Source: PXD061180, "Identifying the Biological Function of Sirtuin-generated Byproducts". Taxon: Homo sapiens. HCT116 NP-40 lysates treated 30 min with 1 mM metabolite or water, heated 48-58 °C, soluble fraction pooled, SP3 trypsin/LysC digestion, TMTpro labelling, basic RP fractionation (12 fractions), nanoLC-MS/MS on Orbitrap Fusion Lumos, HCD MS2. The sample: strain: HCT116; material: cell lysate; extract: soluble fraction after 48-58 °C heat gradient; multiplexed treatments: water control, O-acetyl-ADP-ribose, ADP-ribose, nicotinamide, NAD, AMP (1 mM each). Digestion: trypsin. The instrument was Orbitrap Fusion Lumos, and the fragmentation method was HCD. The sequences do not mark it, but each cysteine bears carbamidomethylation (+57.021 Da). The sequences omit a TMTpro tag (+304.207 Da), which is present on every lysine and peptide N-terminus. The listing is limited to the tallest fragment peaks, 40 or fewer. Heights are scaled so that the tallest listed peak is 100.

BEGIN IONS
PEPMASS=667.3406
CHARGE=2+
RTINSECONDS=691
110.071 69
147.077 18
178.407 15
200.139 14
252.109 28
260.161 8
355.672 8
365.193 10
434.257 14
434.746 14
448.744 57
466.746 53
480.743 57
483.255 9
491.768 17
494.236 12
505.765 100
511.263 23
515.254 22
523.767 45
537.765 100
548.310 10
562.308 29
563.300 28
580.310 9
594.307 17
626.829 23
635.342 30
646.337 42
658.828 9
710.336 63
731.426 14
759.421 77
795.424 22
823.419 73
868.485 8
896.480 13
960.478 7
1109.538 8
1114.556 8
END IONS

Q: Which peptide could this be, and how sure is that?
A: EEM[Oxidation]IHNLQ [near certain]

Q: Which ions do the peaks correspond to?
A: {"537.765": "b(6)^2", "759.421": "b(4)-64", "823.419": "b(4)", "110.071": "Imm-H", "710.336": "b(3)", "480.743": "b(5)^2", "646.337": "b(3)-64", "635.342": "prec-64^2", "563.300": "b(2)", "252.109": "HN internal", "511.263": "y(4)", "795.424": "a(4)", "147.077": "y(1)", "594.307": "b(7)^2", "434.257": "b(1)", "896.480": "b(5)-64", "494.236": "y(4)-17", "365.193": "IHN internal", "658.828": "prec-17^2", "260.161": "y(2)", "960.478": "b(5)"}

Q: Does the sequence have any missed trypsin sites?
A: Missed cleavages: none.

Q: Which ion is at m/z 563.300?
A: It is b(2) at m/z 563.300: the first 2 residues (EE), charge 1+.

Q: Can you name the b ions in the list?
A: b1, b2, b3, b4, b5, b6 and b7.

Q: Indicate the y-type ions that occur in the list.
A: y1, y2 and y4.